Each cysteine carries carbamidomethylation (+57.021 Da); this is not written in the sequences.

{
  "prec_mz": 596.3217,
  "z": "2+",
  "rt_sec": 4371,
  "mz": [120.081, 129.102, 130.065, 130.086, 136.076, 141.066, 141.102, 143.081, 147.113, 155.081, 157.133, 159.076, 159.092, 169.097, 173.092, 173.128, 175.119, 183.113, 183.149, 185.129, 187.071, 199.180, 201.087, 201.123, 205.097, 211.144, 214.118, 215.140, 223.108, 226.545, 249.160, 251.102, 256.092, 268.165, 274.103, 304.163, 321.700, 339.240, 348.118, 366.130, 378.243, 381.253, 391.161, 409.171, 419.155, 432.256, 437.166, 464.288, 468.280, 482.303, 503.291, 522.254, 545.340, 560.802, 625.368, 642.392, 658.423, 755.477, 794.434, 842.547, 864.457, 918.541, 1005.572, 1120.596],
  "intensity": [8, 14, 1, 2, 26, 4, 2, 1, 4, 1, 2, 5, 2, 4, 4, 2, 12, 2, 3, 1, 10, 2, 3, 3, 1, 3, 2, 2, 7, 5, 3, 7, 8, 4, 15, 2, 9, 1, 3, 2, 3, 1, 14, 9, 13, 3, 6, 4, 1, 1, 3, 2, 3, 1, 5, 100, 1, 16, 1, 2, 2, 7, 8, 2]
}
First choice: ADSYIPLKER - 0.99
Mods: none
Monoisotopic mass: 1190.6295 Da
Precursor mass error: -0.6 ppm
Cleavages seen: 9 of 9
Protein: ABC-type dipeptide/oligopeptide/nickel transport system, permease component (Ferpe_1460, H9UDD6)
Position in protein: 147-156
Protein's organism: Fervidobacterium pennivorans
Precursor neutral mass: 1190.629 Da
Stretches of unproven order: none
Annotated peaks: 136.08 Y immonium | 159.08 a2 | 175.12 y1 | 183.15 internal-IP-CO | 187.07 b2 | 211.14 internal-IP | 223.11 internal-SY-CO | 251.10 internal-SY | 256.09 b3-H2O | 274.10 b3 | 304.16 y2 | 321.70 y5^2 | 339.24 internal-PLK | 348.12 internal-DSY-H2O | 366.13 internal-DSY | 378.24 y6^2 | 409.17 a4 | 419.16 b4-H2O | 432.26 y3 | 437.17 b4 | 468.28 internal-PLKE | 503.29 y8^2 | 545.34 y4 | 560.80 y9^2 | 625.37 y5-NH3 | 642.39 y5 | 755.48 y6 | 918.54 y7 | 1005.57 y8 | 1120.60 y9

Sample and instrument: The sample analysed here came from Fervidobacterium pennivorans DSM 9078. Recorded for this sample: strain: DSM 9078; genome: CP003260. The digest was prepared with trypsin. Instrument = Orbitrap Exploris 480.